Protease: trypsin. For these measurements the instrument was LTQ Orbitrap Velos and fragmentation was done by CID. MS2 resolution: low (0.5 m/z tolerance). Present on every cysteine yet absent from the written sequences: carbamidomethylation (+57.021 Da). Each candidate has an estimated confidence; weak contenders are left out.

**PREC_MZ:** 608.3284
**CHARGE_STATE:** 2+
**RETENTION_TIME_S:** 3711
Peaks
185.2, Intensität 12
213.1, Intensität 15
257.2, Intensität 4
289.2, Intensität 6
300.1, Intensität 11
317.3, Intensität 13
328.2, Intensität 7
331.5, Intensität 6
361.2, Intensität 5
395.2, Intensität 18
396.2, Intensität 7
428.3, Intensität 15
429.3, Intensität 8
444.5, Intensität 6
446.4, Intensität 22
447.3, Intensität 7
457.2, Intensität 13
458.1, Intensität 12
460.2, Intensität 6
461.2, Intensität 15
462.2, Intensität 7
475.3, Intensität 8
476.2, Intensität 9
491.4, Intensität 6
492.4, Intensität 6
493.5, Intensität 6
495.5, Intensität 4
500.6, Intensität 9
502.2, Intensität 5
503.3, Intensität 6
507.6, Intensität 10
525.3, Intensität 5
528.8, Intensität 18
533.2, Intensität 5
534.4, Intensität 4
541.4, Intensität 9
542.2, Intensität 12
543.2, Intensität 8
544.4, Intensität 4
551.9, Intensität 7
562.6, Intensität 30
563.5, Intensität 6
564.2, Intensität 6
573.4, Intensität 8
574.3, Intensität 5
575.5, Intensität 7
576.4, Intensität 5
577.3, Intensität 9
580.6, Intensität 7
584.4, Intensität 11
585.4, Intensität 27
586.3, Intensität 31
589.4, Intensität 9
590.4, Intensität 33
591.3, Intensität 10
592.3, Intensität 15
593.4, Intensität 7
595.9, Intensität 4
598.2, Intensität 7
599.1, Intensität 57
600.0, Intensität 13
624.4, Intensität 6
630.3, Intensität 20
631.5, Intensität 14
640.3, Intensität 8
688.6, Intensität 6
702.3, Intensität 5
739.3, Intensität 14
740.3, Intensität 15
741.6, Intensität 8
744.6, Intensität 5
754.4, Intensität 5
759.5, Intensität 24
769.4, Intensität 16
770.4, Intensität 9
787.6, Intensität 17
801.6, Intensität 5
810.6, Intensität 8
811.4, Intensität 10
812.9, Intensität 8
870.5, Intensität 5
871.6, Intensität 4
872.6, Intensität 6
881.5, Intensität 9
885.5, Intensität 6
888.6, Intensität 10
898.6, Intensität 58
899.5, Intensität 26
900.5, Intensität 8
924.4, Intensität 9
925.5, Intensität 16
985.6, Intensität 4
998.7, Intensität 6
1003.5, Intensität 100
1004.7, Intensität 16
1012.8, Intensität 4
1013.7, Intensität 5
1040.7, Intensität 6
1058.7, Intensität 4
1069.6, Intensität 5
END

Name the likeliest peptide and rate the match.
LVDEGEELLAK
Estimated probability: 0.99

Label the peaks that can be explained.
- y(5), 573.4
- y(6), 702.3
- y(7), 759.5
- y(8), 888.6
- y(9), 1003.5
- b(2), 213.1
- b(3), 328.2
- b(4), 457.2
- b(8), 885.5
- b(10), 1069.6
- y(8)-H2O, 870.5
- b(7)-H2O, 754.4
- a(2), 185.2
- a(3), 300.1
- precursor-H2O²⁺, 599.1
- y(9) 13C, 1004.7

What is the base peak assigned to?
That peak, m/z 1003.5, is y(9): the last 9 residues (DEGEELLAK), charge 1+.

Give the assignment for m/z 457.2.
Assignment for m/z 457.2: b(4), i.e. the first 4 residues (LVDE), charge 1+.

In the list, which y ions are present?
y5, y6, y7, y8 and y9.

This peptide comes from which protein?
TPR domain protein (MXAN_5924, Q1CZW2), residues 340 to 350.